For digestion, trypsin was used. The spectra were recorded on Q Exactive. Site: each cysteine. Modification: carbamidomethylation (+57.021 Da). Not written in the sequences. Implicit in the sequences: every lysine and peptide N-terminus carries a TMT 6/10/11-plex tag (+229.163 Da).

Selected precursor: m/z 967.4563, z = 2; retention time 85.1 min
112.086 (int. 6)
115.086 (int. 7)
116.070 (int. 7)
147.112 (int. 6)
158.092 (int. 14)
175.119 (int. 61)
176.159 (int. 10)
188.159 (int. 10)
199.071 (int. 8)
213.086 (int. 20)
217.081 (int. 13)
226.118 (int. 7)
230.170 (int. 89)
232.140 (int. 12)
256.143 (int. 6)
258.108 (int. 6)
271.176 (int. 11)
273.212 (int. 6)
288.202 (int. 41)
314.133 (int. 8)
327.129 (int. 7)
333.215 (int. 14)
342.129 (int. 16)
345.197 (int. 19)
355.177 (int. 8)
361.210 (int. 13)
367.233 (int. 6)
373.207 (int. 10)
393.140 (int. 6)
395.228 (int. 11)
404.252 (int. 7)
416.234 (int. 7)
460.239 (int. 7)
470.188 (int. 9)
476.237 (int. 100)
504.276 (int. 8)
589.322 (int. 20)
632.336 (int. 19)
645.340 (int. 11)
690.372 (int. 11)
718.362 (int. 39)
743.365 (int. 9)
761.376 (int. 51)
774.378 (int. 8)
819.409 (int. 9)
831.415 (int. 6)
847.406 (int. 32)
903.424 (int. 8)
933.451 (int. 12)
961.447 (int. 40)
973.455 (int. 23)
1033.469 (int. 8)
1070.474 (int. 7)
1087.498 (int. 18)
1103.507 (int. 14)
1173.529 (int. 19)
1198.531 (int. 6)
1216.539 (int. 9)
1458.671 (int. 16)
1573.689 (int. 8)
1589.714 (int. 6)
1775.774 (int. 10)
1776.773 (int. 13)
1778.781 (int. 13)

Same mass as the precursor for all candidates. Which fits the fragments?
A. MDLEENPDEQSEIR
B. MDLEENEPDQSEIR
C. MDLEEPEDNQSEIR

Pick A, MDLEENPDEQSEIR. Ion matches (b and y): 17 for A, 15 for B and 13 for C.

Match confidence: 0.99
Assignments: {"476.237": "b2", "230.170": "tag ion", "175.119": "y1", "761.376": "y6", "288.202": "y2", "961.447": "b6", "718.362": "b4", "847.406": "b5", "973.455": "y8", "589.322": "b3", "213.086": "int PD", "632.336": "y5", "1173.529": "b8", "1087.498": "y9", "342.129": "int PDE", "1458.671": "y12", "158.092": "y1-NH3", "333.215": "a1", "361.210": "b1", "217.081": "int SE", "933.451": "a6", "271.176": "y2-NH3", "819.409": "a5", "743.365": "y6-H2O", "470.188": "int EENP", "1216.539": "y10", "504.276": "y4", "1573.689": "y13", "199.071": "int SE-H2O", "327.129": "int NPD", "1070.474": "y9-NH3", "258.108": "int EQ", "1198.531": "y10-H2O", "112.086": "imm R-NH3"}